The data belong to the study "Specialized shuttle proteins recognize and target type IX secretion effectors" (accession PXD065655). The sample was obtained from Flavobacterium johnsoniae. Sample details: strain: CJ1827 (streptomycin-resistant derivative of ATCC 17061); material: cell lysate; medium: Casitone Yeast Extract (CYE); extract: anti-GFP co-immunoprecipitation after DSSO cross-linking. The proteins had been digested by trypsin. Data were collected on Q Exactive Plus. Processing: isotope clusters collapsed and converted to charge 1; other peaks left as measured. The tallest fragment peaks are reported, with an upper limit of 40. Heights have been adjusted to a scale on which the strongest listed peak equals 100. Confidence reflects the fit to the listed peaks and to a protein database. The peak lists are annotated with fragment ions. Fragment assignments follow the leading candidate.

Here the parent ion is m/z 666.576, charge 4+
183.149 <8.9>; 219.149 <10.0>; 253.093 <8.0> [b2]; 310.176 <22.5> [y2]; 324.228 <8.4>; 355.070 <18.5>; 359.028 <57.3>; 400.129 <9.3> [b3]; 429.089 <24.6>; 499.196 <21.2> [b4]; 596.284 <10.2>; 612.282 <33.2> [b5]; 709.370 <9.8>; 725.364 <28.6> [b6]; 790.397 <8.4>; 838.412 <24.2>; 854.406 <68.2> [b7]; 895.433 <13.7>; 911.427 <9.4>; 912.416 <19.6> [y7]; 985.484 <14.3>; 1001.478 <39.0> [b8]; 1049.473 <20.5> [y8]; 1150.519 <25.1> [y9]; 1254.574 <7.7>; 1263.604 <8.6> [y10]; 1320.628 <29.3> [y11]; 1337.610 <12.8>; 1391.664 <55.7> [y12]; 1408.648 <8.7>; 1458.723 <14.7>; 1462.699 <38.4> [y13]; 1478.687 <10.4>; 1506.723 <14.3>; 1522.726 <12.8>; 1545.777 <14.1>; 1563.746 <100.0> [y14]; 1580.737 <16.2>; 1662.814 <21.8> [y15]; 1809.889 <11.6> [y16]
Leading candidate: DHM(+15.99)VLLEFVTAAGITHGM(+57.02)DELYK, probability 25% or DHM(+15.99)VLLEFVTAAGITHGMDE(+57.02)LYK, probability 25% or DHM(+15.99)VLLEFVTAAGITHGMD(+57.02)ELYK, probability 25% or none of these, probability 25%
The site of the modification is ambiguous.